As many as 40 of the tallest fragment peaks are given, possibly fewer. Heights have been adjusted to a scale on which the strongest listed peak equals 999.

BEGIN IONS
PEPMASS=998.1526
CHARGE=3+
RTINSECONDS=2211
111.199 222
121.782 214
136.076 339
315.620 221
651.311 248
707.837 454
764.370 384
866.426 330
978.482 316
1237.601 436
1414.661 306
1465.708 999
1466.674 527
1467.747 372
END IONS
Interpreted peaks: 136.076 -> Imm-Y; 707.837 -> b12²⁺; 764.370 -> b13²⁺; 978.482 -> y9; 1237.601 -> y12; 1414.661 -> b12; 1465.708 -> y14
Peptide call: FKKGEESSIYMNIPMTSAIMQSVSGEK, 0.60
Neutral mass: 2991.436 Da

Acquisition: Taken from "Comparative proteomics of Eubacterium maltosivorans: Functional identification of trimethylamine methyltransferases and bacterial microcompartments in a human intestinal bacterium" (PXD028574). This one is from Eubacterium maltosivorans. Conditions of this sample: material: cells; medium: basal medium with 2.5 g/L peptone and 2.5 g/L yeast extract; time: late exponential phase. Proteins were digested with trypsin. Instrument: Orbitrap Exploris 480 (fragmentation by HCD).